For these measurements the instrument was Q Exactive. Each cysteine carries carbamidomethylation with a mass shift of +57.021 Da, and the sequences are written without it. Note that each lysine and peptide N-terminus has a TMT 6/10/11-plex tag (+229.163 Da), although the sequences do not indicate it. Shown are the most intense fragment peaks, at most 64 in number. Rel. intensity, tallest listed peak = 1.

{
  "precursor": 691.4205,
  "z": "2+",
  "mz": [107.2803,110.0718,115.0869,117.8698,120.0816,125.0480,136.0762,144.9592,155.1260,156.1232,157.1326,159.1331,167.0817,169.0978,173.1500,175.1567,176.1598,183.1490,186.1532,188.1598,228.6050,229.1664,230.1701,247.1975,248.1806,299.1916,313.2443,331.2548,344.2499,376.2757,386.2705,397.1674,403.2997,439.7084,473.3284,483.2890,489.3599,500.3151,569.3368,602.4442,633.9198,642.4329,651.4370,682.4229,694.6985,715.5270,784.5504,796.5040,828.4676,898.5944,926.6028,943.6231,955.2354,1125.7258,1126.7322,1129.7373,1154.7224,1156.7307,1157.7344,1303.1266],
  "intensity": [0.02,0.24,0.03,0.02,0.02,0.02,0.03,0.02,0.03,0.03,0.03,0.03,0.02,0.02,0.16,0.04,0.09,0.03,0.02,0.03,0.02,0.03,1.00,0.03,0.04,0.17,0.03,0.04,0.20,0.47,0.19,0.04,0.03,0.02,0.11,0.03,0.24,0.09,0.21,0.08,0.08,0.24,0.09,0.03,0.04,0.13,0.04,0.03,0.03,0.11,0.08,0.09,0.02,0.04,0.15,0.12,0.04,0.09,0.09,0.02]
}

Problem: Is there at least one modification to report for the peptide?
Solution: Yep: phosphorylation on S3.

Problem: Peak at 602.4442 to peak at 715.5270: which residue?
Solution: The two peaks differ by 113.0828; this matches leucine or isoleucine (L/I), residue mass 113.0841.

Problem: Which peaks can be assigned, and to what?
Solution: y1 +K (376.2757); y2 +L (489.3599); y3 +I (602.4442); y4 +L (715.5270); b1 +R (386.2705); b2 +N (500.3151); y5-H3PO4 (784.5504); y6-H3PO4 (898.5944); b2-NH3 (483.2890); b3-H3PO4 (569.3368); precursor-H3PO4++ (642.4329); cleaved tag (230.1701)

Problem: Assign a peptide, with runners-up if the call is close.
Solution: RNS[+79.9663]LILK
Est. probability: 99%

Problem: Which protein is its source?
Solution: Myotubularin-related protein 10 (MTMR10, Q9NXD2), residues 605 to 611.